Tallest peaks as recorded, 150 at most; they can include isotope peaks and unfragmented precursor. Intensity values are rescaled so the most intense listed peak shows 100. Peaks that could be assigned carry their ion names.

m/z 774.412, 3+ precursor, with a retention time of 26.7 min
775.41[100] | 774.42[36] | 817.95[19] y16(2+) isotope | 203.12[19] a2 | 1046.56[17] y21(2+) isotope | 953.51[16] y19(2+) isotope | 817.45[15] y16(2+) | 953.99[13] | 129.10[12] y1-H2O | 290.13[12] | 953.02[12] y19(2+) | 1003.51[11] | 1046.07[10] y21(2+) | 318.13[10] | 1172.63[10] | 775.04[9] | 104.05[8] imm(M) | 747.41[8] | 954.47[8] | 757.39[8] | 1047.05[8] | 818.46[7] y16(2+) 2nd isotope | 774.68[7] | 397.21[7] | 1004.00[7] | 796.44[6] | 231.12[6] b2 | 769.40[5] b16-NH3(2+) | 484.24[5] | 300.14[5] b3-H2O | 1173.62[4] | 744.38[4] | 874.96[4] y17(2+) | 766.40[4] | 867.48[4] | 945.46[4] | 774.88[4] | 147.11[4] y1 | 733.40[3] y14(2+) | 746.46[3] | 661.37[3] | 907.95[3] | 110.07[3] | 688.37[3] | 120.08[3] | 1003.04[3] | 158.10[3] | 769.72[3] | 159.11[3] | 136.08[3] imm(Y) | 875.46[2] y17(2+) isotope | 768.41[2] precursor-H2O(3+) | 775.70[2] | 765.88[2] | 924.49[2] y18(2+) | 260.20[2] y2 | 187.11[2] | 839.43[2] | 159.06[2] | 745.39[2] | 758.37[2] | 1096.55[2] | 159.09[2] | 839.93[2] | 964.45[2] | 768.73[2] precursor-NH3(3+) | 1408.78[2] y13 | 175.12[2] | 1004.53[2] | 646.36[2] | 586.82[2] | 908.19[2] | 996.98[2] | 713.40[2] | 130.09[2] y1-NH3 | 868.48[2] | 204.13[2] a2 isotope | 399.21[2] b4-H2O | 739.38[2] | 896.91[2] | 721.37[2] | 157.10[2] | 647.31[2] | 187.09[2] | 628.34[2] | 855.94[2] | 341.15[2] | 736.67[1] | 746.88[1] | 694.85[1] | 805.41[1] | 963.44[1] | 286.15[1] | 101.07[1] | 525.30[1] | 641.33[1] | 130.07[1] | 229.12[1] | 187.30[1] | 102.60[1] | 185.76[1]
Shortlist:
1. MVSVGVDPAGPTKDVTYGSVTLK, probability 0.90
Modifications: none; Elemental formula: C102H169N25O34S; Monoisotopic mass: 2320.1984 Da; From protein: Uncharacterized protein (DEACI_2526, A0A8S0XC10); Measured neutral mass: 2320.214 Da

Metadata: The sample material stems from Acididesulfobacillus acetoxydans. Experimental condition: strain: DSM 29876; material: cells; medium: anoxic basal medium with glycerol and yeast extract; time: mid-exponential phase; treatment: nitrate as electron acceptor (20 mM nitrate). Proteolysis was carried out with trypsin. The peptide ions were fragmented by HCD; the mass spectrometer was Orbitrap Exploris 480.